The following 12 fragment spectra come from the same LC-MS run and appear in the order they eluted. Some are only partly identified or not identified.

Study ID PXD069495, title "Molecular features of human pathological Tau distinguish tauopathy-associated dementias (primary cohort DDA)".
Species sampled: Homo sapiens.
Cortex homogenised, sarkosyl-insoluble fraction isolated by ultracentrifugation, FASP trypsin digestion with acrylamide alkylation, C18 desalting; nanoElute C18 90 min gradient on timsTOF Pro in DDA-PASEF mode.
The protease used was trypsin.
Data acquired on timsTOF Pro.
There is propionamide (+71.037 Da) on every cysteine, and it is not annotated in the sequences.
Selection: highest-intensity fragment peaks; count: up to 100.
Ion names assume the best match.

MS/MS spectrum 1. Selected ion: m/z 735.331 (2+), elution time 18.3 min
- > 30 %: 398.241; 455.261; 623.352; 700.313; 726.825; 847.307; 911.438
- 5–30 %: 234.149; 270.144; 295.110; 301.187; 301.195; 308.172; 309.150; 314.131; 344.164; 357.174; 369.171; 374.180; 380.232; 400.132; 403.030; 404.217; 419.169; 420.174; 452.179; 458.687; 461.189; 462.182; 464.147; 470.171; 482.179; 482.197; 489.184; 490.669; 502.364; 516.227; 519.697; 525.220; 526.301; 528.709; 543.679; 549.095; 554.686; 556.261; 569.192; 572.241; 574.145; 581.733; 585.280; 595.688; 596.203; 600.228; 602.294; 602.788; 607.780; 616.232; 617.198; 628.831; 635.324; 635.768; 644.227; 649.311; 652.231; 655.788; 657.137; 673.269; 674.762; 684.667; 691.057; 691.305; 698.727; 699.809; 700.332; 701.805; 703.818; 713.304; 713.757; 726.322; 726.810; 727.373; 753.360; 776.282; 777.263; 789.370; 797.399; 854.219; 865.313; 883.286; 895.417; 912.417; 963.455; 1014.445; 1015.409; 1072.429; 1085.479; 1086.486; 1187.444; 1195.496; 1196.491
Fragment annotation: 301.187 = y3, 380.232 = y4-H2O, 398.241 = y4, 455.261 = y5, 526.301 = y6, 607.780 = y11²⁺, 623.352 = y7, 673.269 = b6, 691.305 = y13-NH3²⁺, 699.809 = y13²⁺, 700.313 = y13²⁺ M+1, 726.322 = precursor-H2O²⁺, 726.810 = precursor-NH3²⁺, 797.399 = y8, 847.307 = b7, 911.438 = y9, 1015.409 = b9, 1072.429 = b10, 1085.479 = y10, 1086.486 = y10 M+1
Candidate: APSECNCPAGPPGK, probability 0.99
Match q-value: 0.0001
Taxon: Homo sapiens
Observed mass: 1468.647 Da

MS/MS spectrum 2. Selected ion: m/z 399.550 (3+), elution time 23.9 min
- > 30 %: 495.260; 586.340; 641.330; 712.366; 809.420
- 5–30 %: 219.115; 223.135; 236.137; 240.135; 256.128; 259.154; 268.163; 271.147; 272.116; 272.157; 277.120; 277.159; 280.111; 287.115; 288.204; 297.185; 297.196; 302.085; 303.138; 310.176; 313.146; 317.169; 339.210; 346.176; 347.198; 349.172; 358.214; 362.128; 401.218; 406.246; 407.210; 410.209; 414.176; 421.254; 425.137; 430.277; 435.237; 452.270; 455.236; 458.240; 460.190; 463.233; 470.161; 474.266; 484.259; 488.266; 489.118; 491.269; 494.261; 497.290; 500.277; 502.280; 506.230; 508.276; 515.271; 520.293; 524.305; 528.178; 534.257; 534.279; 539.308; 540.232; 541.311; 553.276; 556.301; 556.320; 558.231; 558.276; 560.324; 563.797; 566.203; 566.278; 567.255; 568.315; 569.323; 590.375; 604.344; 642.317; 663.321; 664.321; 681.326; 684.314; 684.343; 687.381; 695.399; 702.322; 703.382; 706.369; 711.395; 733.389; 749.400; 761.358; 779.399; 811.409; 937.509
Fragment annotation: 347.198 = y3, 494.261 = y4, 556.301 = b6, 641.330 = y5, 703.382 = b7, 712.366 = y6, 809.420 = y7, 937.509 = y8
Candidate: ATSKPAFFAEK, probability 0.99
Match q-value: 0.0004
Taxon: Homo sapiens
Observed mass: 1195.628 Da

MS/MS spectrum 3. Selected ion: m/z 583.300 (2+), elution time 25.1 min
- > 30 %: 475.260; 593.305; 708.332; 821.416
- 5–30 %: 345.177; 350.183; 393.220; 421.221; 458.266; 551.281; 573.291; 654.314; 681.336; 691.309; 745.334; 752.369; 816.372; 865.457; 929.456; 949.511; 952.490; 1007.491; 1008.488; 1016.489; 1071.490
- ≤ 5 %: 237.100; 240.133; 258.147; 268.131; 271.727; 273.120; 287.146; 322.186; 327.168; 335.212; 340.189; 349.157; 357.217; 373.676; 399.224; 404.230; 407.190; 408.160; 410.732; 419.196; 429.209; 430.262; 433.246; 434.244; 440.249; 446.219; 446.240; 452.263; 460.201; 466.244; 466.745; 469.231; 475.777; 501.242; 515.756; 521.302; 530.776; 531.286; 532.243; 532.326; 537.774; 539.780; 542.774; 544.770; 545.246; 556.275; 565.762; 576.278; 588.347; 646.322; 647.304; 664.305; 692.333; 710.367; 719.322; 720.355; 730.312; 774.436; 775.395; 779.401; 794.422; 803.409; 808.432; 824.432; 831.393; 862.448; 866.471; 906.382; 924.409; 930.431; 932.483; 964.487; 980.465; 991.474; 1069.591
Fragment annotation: 240.133 = EK-H2O internal, 258.147 = EK internal, 273.120 = y2-NH3, 287.146 = b5²⁺, 327.168 = b3-H2O, 345.177 = b3, 419.196 = DFK(fo) internal, 429.209 = y3-NH3, 440.249 = b4-H2O, 446.240 = y3, 458.266 = b4, 466.745 = y7-NH3²⁺, 475.260 = y7²⁺, 530.776 = y8-H2O²⁺, 539.780 = y8²⁺, 573.291 = b5, 576.278 = y4-NH3, 593.305 = y4, 691.309 = y5-NH3, 708.332 = y5, 720.355 = b6, 803.409 = y6-H2O, 821.416 = y6, 932.483 = y7-NH3, 949.511 = y7, 991.474 = b8
Candidate: SEKLDFK(fo)DR, probability 0.90
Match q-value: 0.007
Taxon: Homo sapiens
Observed mass: 1164.585 Da

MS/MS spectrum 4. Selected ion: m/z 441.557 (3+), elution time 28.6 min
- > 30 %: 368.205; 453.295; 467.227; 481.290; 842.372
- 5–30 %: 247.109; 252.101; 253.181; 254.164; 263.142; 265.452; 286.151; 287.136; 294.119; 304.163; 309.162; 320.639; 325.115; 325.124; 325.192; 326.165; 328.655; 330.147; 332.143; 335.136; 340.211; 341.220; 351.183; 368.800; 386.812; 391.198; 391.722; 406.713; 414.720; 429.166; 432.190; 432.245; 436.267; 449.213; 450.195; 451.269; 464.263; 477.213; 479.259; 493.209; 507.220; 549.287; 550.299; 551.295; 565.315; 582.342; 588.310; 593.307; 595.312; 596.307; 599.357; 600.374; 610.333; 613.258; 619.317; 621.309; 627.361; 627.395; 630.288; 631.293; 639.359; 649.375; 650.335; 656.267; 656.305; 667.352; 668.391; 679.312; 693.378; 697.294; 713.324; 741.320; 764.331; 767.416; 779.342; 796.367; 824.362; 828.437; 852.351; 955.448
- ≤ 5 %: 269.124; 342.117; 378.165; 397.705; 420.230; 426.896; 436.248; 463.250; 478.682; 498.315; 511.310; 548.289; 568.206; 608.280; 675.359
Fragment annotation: 254.164 = b2, 286.151 = y2-H2O, 287.136 = y2-NH3, 304.163 = y2, 340.211 = a3, 351.183 = b3-NH3, 368.205 = b3, 449.213 = y3-H2O, 450.195 = y3-NH3, 453.295 = a4, 464.263 = b4-NH3, 467.227 = y3, 481.290 = b4, 582.342 = a5, 593.307 = b5-NH3, 610.333 = b5, 613.258 = y4-NH3, 630.288 = y4, 675.359 = b6-H2O, 713.324 = y5, 824.362 = y6-H2O, 842.372 = y6, 955.448 = y7
Candidate: RPNLET(-h2o)YYER, probability 0.90
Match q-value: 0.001
Taxon: Homo sapiens
Observed mass: 1321.649 Da

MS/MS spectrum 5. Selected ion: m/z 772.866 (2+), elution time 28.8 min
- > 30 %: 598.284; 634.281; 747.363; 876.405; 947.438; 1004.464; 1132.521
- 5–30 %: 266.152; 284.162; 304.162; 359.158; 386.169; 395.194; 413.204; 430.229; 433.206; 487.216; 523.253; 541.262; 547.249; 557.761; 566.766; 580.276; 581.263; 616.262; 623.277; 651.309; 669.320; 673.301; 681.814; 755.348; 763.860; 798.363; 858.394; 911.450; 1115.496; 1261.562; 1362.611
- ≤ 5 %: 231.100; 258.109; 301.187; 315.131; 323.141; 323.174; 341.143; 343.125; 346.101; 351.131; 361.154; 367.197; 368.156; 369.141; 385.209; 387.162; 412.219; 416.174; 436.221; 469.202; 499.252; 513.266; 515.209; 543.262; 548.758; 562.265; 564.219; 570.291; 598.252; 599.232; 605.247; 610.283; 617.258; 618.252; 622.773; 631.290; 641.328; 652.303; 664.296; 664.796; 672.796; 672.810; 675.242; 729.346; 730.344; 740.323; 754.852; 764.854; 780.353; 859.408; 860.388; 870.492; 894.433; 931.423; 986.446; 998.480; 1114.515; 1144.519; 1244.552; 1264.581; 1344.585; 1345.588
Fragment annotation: 258.109 = GAE internal, 359.158 = AEAS internal, 385.209 = a4, 395.194 = b4-H2O, 413.204 = b4, 523.253 = b6-H2O, 541.262 = b6, 557.761 = y12-H2O²⁺, 566.766 = y12²⁺, 570.291 = a7, 580.276 = b7-H2O, 598.284 = b7, 641.328 = a8, 651.309 = b8-H2O, 669.320 = b8, 729.346 = y7-H2O, 730.344 = y7-NH3, 747.363 = y7, 763.860 = precursor-H2O²⁺, 780.353 = b9-H2O, 798.363 = b9, 858.394 = y8-H2O, 876.405 = y8, 947.438 = y9, 986.446 = y10-H2O, 1004.464 = y10, 1114.515 = y12-H2O, 1115.496 = y12-NH3, 1132.521 = y12
Candidate: DPSLGAGAEASKESEP, probability 0.65
Observed mass: 1543.717 Da

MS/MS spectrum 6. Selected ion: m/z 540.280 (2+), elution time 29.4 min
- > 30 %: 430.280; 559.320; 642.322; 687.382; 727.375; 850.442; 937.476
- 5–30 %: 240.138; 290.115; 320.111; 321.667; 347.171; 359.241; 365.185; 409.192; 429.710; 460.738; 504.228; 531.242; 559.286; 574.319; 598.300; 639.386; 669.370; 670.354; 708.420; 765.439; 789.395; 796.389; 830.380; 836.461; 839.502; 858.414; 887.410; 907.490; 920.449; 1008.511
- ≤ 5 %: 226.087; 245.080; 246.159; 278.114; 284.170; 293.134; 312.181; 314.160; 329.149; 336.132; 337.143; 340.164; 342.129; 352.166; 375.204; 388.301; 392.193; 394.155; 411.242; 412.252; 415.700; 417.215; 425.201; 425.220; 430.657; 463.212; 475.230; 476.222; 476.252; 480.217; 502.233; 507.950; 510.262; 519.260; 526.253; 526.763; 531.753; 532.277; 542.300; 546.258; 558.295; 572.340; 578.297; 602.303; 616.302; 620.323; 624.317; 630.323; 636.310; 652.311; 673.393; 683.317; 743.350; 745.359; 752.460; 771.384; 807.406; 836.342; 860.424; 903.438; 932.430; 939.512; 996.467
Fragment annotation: 246.159 = y2, 329.149 = QEA internal, 359.241 = y3, 417.215 = y7-NH3²⁺, 430.280 = y4, 542.300 = y5-NH3, 559.320 = y5, 669.370 = y6-H2O, 670.354 = y6-NH3, 687.382 = y6, 850.442 = y7, 920.449 = y8-NH3, 937.476 = y8, 1008.511 = y9
Candidate: AASYQEALAR, probability 0.99
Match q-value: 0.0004
Taxon: Homo sapiens
Observed mass: 1078.545 Da

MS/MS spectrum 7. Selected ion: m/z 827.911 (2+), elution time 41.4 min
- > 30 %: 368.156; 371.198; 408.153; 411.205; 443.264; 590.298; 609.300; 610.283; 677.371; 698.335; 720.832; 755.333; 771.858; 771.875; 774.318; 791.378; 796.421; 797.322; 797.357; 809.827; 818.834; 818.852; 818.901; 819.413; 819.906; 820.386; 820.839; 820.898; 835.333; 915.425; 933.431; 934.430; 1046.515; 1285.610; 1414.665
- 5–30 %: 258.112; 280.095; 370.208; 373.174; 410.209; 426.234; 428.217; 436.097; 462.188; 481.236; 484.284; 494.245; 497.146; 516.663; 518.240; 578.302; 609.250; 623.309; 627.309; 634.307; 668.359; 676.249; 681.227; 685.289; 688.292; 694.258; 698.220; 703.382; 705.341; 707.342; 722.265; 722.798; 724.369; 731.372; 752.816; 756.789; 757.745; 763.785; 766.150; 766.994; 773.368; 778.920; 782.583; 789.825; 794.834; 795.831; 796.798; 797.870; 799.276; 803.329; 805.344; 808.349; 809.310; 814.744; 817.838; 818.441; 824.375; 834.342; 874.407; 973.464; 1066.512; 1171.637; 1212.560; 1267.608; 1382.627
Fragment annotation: 370.208 = GQAI internal, 371.198 = b3, 410.209 = b4-H2O, 426.234 = y4-NH3, 428.217 = b4, 443.264 = y4, 590.298 = y5, 609.300 = b6-H2O, 610.283 = b6-NH3, 627.309 = b6, 634.307 = y12-NH3²⁺, 698.335 = y13-NH3²⁺, 703.382 = y6, 818.901 = precursor-H2O²⁺, 819.413 = b8-H2O, 820.386 = b8-NH3, 915.425 = y8, 934.430 = b9-H2O, 1212.560 = b11, 1267.608 = y12-NH3
Candidate: LEQGQAID(-h2o)DLM(ox)PAQK, probability 0.20 or LEQGQAIDD(-h2o)LM(ox)PAQK, probability 0.10 or LE(-h2o)QGQAIDDLM(ox)PAQK, probability 0.05
Positional isomers that this scan does not fully resolve.
Observed mass: 1653.807 Da

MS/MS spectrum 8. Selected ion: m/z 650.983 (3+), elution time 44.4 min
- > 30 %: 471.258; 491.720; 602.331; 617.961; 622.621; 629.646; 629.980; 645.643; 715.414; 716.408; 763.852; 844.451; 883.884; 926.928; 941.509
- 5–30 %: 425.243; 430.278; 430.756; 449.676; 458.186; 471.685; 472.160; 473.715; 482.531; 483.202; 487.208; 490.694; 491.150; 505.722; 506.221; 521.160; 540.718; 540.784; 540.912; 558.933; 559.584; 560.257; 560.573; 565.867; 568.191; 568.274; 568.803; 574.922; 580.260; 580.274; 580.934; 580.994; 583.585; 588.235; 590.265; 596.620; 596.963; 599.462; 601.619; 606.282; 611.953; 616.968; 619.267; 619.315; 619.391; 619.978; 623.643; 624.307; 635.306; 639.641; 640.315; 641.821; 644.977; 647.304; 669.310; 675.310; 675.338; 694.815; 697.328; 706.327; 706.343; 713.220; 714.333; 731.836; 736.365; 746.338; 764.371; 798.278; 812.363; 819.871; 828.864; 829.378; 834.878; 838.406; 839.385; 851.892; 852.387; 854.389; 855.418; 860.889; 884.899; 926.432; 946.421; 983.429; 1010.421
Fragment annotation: 425.243 = b4, 430.278 = y4, 471.258 = y9²⁺, 505.722 = b9²⁺, 521.160 = EDEM(ox) internal, 580.260 = y16³⁺, 602.331 = y6, 617.961 = y17³⁺, 629.646 = precursor-CH4SO³⁺, 629.980 = precursor-CH4SO³⁺ M+1, 641.821 = y12²⁺, 644.977 = precursor-H2O³⁺, 669.310 = b6, 675.310 = b12²⁺, 694.815 = b13-H2O²⁺, 697.328 = y13-H2O²⁺, 706.343 = y13²⁺, 715.414 = y7, 763.852 = y14²⁺, 819.871 = y15-NH3²⁺, 844.451 = y8, 860.889 = y16-H2O²⁺, 926.432 = y17²⁺, 926.928 = y17²⁺ M+1, 941.509 = y9, 1010.421 = b9
Candidate: VLT(-h2o)EDEM(ox)GHPEIGDAIAR, probability 0.55 or VLTE(-h2o)DEM(ox)GHPEIGDAIAR, probability 0.25
Positional isomers that this scan does not fully resolve.
Taxon: Homo sapiens
Observed mass: 1949.927 Da

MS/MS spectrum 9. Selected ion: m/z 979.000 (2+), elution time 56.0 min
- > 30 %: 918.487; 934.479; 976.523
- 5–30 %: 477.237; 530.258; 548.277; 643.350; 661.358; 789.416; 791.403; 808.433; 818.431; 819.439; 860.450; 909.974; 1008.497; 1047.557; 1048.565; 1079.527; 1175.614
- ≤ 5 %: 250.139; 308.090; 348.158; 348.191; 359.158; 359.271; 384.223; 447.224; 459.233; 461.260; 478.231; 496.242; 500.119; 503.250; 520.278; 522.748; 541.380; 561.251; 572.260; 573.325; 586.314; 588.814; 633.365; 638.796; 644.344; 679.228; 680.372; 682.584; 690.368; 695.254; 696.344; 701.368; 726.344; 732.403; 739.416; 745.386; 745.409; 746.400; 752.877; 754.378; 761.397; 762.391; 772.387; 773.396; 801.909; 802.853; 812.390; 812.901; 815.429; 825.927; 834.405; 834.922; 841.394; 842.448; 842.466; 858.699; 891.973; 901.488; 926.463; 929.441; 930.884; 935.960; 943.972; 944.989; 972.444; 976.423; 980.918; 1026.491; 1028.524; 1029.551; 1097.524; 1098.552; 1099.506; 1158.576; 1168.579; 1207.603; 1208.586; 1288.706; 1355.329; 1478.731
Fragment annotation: 348.158 = FEA internal, 348.191 = b3, 359.271 = y3, 384.223 = ALQA internal, 447.224 = VFEA internal, 477.237 = b4, 520.278 = a5, 530.258 = b5-H2O, 548.277 = b5, 633.365 = a6, 643.350 = b6-H2O, 661.358 = b6, 739.416 = y6, 772.387 = b7-NH3, 789.416 = b7, 842.448 = b8-H2O, 860.450 = b8, 1079.527 = y9-H2O, 1097.524 = y9, 1168.579 = y10
Candidate: TVFEALQAP(ox)ACHENLVK, probability 0.60 or TVFEALQAPACH(ox)ENLVK, probability 0.10
Positional isomers that this scan does not fully resolve.
Observed mass: 1955.985 Da

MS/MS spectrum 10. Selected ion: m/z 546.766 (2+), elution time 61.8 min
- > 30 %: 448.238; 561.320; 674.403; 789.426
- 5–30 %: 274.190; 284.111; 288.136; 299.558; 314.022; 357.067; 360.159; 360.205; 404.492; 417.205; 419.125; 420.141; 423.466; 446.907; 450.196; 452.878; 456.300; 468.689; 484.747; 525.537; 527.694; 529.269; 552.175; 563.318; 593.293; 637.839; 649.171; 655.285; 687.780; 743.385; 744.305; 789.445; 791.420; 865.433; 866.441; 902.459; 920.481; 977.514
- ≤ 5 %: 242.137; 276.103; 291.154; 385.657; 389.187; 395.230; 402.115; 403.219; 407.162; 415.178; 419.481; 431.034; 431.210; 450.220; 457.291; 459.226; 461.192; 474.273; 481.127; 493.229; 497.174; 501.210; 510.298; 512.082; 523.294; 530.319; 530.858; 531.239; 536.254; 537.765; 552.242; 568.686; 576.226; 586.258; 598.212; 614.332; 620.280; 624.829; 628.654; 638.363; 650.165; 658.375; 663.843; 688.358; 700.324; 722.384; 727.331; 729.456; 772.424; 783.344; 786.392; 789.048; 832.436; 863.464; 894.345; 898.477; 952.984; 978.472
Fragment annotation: 274.190 = y2, 276.103 = a3, 288.136 = LC internal, 360.159 = MDI internal, 419.125 = b4, 431.210 = y3-NH3, 448.238 = y3, 537.765 = precursor-H2O²⁺, 561.320 = y4, 674.403 = y5, 789.426 = y6, 902.459 = y7-H2O, 920.481 = y7
Candidate: DGMDILCVR, probability 0.99
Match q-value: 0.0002
Taxon: Homo sapiens
Observed mass: 1091.517 Da

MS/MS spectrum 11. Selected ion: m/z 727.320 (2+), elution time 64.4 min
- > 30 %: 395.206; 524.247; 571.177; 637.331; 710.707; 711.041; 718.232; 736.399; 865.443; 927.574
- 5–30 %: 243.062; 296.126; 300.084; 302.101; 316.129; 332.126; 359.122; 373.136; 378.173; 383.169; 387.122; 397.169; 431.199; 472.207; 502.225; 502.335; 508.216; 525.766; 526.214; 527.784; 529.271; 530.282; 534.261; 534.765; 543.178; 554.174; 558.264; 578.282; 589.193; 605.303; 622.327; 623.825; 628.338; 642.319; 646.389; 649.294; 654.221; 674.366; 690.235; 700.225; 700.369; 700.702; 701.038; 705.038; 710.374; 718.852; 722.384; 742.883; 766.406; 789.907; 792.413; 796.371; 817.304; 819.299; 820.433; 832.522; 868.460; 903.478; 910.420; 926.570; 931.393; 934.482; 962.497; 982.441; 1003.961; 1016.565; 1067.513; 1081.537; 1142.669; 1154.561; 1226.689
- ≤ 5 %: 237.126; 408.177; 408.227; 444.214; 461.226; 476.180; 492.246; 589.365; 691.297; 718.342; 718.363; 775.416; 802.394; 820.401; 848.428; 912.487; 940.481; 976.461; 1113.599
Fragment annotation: 395.206 = y3, 524.247 = y4, 571.177 = b5-H2O, 589.193 = b5, 637.331 = y5, 690.235 = a6, 700.225 = b6-H2O, 718.232 = b6, 736.399 = y6, 817.304 = b7, 865.443 = y7
Candidate: (fo)-DDGSWEVIEGYR, probability 0.20 or DDGS(fo)WEVIEGYR, probability 0.15
Positional isomers that this scan does not fully resolve.
Observed mass: 1452.625 Da

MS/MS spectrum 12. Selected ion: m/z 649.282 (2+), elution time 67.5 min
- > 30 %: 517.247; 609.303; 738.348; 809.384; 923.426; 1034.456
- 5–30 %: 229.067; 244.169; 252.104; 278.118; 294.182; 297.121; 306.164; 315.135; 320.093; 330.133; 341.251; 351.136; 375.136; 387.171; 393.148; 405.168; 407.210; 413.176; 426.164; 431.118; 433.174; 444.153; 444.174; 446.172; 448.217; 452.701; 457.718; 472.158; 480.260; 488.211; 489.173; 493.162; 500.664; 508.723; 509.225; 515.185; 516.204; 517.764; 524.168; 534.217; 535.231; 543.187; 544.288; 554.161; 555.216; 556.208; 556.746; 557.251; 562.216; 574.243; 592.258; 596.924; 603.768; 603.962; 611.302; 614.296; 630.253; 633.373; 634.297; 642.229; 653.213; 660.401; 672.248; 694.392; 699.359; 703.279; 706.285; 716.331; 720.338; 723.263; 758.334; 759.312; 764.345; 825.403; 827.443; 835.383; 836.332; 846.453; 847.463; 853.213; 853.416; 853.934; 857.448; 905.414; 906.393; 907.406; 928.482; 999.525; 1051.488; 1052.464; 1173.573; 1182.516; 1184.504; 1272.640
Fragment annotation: 229.067 = b2-H2O, 294.182 = y2, 375.136 = b3, 444.174 = NAEE internal, 472.158 = b4-NH3, 480.260 = y3, 489.173 = b4, 517.247 = y8-H2O²⁺, 543.187 = b5-NH3, 609.303 = y4, 720.338 = y5-H2O, 738.348 = y5, 809.384 = y6, 905.414 = y7-H2O, 906.393 = y7-NH3, 923.426 = y7, 1034.456 = y8-NH3, 1051.488 = y8, 1182.516 = y9
Candidate: N(deam)MQNAEEWFK, probability 0.90 or NMQ(deam)NAEEWFK, probability 0.05
Positional isomers that this scan does not fully resolve.
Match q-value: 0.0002
Taxon: Homo sapiens
Observed mass: 1296.549 Da